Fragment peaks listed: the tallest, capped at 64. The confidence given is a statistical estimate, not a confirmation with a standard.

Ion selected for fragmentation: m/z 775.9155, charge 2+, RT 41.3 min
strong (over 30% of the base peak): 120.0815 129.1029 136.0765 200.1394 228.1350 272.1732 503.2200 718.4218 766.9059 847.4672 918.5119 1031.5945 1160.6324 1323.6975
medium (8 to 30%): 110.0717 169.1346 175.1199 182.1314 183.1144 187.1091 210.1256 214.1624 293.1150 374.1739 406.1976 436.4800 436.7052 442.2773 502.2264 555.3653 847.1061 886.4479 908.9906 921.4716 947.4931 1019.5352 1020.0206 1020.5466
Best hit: QVYELAEYLGIPR
Confidence in the match: very strong
Formula: C72H111N17O21; Theoretical neutral mass: 1549.8140 Da; Share of listed intensity explained: 69%; Backbone bonds with an ion: 10 of 12; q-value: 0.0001; From protein: NH(3)-dependent NAD(+) synthetase (nadE, A0A1M6H6M7); Order taken from the database: Q1-V2, G10-I11
Peak identities: y1 +R = 175.1199 | y2 +P = 272.1732 | y4 +GI = 442.2773 | y5 +L = 555.3653 | y6 +Y = 718.4218 | y7 +E = 847.4672 | y8 +A = 918.5119 | y9 +L = 1031.5945 | y10 +E = 1160.6324 | y11 +Y = 1323.6975 | b2 +QV = 228.1350 | b2-18 = 210.1256 | b3-17 = 374.1739 | b4-18 = 502.2264 | b4-17 = 503.2200 | a2 = 200.1394 | precursor-18(2+) = 766.9059 | int(YE) = 293.1150 | int(YEL) = 406.1976 | imm Y = 136.0765

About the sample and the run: Sample organism: Desulfofundulus sp. TPOSR. Recorded for this sample: strain: TPOSR (DSM 110707); genome: GCF_011393055.1; material: cells; treatment: lactate (20 mM) as electron donor; time: mid-exponential phase. The protease here was trypsin. Acquisition: HCD on Orbitrap Exploris 480.